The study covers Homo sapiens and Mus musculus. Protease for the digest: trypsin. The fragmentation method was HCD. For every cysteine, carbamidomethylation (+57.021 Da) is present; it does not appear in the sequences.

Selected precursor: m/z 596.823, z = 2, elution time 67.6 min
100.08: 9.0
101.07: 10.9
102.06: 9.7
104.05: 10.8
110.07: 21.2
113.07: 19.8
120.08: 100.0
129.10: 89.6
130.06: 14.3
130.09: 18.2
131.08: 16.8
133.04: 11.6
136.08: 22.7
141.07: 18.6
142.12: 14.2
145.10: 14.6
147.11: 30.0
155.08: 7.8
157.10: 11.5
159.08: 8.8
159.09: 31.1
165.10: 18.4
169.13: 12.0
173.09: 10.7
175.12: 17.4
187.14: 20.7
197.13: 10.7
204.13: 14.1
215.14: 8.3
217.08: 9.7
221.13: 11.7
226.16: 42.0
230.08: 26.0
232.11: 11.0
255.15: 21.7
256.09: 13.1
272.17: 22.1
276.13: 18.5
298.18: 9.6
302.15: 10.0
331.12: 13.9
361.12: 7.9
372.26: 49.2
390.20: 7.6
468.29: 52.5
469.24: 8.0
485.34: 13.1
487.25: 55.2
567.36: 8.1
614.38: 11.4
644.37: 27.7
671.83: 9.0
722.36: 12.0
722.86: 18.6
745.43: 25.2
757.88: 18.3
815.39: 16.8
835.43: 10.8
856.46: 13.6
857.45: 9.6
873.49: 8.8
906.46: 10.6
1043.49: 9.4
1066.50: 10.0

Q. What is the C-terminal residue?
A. The residue is lysine (K).

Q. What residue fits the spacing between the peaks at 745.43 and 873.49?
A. Peak-to-peak difference 128.06; matches glutamine (Q), residue mass 128.06.

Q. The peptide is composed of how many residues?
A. It has 10 residues.

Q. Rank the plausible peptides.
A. ATFQMELPKK - secure, 99%

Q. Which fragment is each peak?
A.
120.08 → Imm-F
129.10 → y1-H2O
372.26 → y3
147.11 → y1
745.43 → y6
130.09 → y1-NH3
145.10 → a2
856.46 → y7-NH3
485.34 → y4
614.38 → y5
101.07 → Imm-Q
104.05 → Imm-M
173.09 → b2
302.15 → b3-H2O
102.06 → Imm-E
873.49 → y7
155.08 → b2-H2O

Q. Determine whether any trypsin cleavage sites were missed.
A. Total missed: 1 (after K9).

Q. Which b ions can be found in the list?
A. b2.